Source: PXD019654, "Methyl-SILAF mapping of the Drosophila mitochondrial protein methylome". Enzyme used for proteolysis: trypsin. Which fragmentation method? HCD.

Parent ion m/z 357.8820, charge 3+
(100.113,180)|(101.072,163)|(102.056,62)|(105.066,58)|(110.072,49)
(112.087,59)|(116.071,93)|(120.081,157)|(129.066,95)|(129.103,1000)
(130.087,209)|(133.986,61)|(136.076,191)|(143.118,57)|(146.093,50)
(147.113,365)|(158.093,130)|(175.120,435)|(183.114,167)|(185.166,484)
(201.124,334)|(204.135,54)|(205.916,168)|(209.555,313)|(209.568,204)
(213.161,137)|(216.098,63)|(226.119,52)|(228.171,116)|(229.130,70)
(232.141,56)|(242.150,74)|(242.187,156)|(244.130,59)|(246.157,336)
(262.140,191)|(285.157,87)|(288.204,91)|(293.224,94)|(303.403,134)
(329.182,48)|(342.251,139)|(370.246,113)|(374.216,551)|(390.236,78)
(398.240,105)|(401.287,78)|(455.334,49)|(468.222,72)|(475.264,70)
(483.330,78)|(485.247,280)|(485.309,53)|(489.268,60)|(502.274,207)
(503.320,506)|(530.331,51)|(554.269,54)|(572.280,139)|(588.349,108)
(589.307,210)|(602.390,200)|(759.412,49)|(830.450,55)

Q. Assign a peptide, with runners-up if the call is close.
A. LKAGISQQAR 99%

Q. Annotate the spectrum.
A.
101.072,imm Q
112.087,imm R-NH3
158.093,y1-NH3
175.120,y1
229.130,y2-NH3
242.150,internal-AGI
242.187,b2
246.157,y2
329.182,internal-ISQ
342.251,a4
370.246,b4
374.216,y3
455.334,a5
483.330,b5
485.247,y4-NH3
502.274,y4
572.280,y5-NH3
589.307,y5
759.412,y7
830.450,y8

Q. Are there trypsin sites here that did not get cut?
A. 1: after K2.

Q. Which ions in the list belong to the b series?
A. b2, b4 and b5.

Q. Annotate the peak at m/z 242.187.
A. m/z 242.187 is due to b2, that is, the first 2 residues (LK), charge 1+.

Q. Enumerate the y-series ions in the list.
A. y1, y2, y3, y4, y5, y7 and y8.